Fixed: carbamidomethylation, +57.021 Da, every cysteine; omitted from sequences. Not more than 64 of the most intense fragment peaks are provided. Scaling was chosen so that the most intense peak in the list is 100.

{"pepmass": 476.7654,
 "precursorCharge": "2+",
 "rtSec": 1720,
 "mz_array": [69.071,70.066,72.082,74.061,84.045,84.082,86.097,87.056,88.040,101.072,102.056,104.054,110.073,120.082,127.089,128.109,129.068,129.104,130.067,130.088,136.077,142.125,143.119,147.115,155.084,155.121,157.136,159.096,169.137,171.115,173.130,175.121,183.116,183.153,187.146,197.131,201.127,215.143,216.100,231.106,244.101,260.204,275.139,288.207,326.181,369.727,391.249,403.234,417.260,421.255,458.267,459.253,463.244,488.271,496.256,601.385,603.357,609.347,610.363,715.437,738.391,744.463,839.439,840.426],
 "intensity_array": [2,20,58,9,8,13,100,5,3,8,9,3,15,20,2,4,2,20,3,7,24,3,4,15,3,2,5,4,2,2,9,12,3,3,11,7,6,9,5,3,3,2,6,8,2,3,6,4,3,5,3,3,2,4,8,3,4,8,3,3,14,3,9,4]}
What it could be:
- ITELSFSR (98%)
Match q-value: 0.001; Species: Homo sapiens; Order not fixed by the main ion series: S5-S7
Fragment annotation:
  86.097 immonium L/I
  120.082 immonium F
  738.391 y6
  175.121 y1
  187.146 a2
  74.061 immonium T
  102.056 immonium E
  839.439 y7
  215.143 b2
  84.045 immonium E-H2O
  609.347 y5
  496.256 y4
  197.131 b2-H2O
  326.181 b3-H2O

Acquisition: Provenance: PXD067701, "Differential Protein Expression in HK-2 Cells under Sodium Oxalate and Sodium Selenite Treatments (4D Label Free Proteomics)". Taxonomy: Homo sapiens. Sample details: strain: HK-2; material: cells. The protease here was trypsin. Mass spectrometer Q Exactive, fragmentation HCD.